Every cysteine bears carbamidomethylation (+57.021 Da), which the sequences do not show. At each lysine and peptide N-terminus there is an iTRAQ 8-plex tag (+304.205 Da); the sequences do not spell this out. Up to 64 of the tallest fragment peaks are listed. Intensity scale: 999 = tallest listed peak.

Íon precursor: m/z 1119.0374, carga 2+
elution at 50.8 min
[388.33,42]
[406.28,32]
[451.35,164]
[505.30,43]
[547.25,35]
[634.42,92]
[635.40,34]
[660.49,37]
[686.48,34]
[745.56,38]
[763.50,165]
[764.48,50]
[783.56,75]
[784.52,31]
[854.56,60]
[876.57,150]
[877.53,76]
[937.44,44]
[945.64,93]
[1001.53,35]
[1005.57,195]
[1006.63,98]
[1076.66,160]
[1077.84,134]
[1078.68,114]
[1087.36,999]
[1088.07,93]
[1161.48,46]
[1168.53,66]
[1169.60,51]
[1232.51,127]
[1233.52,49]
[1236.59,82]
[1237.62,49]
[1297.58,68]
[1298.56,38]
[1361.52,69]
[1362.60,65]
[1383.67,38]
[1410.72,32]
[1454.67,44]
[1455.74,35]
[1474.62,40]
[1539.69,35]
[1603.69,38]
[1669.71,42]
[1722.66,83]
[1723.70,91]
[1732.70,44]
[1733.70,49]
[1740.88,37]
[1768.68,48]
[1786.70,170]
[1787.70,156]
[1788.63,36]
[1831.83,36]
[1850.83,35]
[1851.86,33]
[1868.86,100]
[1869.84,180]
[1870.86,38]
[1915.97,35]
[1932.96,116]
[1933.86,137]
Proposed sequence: TVEEIEACM[Oxidation]AGCDK - 99%
Theoretical neutral mass: 2236.0635 Da
Precursor mass error: -1.5 ppm
Share of listed intensity explained: 51%
Source protein: Xaa-Pro dipeptidase (Pepd, Q5I0D7)
Position in protein: 471-484
Neutral mass: 2236.060 Da
Order taken from the database: G11-D13
Identified fragments:
| m/z | ion |
|---|---|
| 451.35 | y1+ +K |
| 783.56 | y4+ +GCD |
| 854.56 | y5+ +A |
| 1001.53 | y6+ +M[Oxidation] |
| 1161.48 | y7+ +C |
| 1232.51 | y8+ +A |
| 1361.52 | y9+ +E |
| 1474.62 | y10+ +I |
| 1603.69 | y11+ +E |
| 1732.70 | y12+ +E |
| 1831.83 | y13+ +V |
| 406.28 | b1+ +T |
| 505.30 | b2+ +V |
| 634.42 | b3+ +E |
| 763.50 | b4+ +E |
| 876.57 | b5+ +I |
| 1005.57 | b6+ +E |
| 1076.66 | b7+ +A |
| 1236.59 | b8+ +C |
| 1383.67 | b9+ +M[Oxidation] |
| 1454.67 | b10+ +A |
| 1786.70 | b13+ +GCD |
| 745.56 | b4-H2O+ |
| 1768.68 | b13-H2O+ |
| 635.40 | b3+ isotope |
| 764.48 | b4+ isotope |
| 784.52 | y4+ isotope |
| 877.53 | b5+ isotope |
| 1006.63 | b6+ isotope |
| 1077.84 | b7+ isotope |
| 1233.52 | y8+ isotope |
| 1237.62 | b8+ isotope |
| 1362.60 | y9+ isotope |
| 1455.74 | b10+ isotope |
| 1733.70 | y12+ isotope |
| 1787.70 | b13+ isotope |

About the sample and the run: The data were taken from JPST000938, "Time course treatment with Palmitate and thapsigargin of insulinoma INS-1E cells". Source species: Rattus rattus. The sample: material: INS-1E insulinoma cells; strain: INS-1E. Proteins were digested with trypsin. The spectra come from LTQ Orbitrap Velos, and fragmentation was by CID. Fragment masses are of low resolution, good to about 0.5 m/z.